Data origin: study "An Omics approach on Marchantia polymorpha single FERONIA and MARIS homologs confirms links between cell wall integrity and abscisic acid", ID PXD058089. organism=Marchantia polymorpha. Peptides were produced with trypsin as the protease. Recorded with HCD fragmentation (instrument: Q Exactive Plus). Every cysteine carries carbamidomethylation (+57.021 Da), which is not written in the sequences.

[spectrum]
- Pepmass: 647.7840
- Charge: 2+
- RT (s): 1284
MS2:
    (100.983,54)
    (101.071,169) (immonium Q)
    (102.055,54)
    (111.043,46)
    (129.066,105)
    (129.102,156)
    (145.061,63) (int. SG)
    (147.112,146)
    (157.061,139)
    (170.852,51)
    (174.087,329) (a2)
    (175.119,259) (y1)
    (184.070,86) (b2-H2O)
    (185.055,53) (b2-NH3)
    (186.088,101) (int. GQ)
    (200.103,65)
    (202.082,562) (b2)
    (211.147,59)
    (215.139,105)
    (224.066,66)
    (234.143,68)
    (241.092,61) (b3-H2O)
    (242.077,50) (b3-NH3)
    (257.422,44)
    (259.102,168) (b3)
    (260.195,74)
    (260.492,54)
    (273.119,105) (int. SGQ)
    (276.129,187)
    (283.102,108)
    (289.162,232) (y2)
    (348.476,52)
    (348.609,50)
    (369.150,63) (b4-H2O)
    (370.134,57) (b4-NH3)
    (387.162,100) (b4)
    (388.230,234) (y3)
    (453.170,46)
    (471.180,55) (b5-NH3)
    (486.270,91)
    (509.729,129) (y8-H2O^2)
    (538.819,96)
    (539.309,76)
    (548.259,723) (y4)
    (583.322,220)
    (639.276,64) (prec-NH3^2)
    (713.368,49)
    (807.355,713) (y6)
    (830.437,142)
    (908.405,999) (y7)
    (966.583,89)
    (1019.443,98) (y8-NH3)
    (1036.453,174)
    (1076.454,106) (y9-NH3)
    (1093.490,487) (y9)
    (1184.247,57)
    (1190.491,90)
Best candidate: NSGQTCVCVNR (secure)
Mods: only the fixed ones; Molecular formula: C48H83N19O19S2; Calculated monoisotopic mass: 1293.5554 Da; Mass error: -1.5 ppm; Share of listed intensity explained: 68%; Cleavages seen: 8 of 10; Observed mass: 1293.553 Da; Residues the ladder does not order: N1-S2, C6-V7